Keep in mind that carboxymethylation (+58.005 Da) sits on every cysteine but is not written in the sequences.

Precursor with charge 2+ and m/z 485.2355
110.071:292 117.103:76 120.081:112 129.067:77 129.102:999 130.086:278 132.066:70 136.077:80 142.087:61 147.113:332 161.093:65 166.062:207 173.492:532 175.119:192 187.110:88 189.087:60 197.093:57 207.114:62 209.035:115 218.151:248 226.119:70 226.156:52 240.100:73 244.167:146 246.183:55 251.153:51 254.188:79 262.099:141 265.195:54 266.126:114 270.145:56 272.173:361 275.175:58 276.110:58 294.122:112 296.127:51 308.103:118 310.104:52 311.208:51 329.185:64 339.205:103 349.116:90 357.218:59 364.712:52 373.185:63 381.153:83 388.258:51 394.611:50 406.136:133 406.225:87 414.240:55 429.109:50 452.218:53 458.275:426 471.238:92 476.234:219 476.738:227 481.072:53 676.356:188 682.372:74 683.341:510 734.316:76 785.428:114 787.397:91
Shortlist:
1. [Formyl]-HQSIEEAK, 0.90
Modified residues: formylation on the N-terminus
Elemental formula: C40H64N12O16
Calculated monoisotopic mass: 968.4563 Da
Precursor mass error: +0.1 ppm
Explained intensity: 37%
Backbone bonds with an ion: 6 of 7
Species: Homo sapiens
Fragment assignments:
Imm-H 110.071
y1-H2O 129.102
y1-NH3 130.086
y1 147.113
b1 166.062
y2 218.151
a2 266.126
b2-H2O 276.110
b2 294.122
y3-H2O 329.185
b3 381.153
y4 476.234
y6 676.356
b6-H2O 734.316

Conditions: The sample was prepared from Homo sapiens. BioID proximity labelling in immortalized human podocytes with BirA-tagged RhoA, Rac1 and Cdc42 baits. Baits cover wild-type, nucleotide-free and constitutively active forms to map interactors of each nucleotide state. Experimental condition: material: immortalized podocytes, streptavidin pulldown; treatment: BioID bait Rac1; genotype: wild type. Proteins were cut into peptides with trypsin. The instrument was Orbitrap Fusion.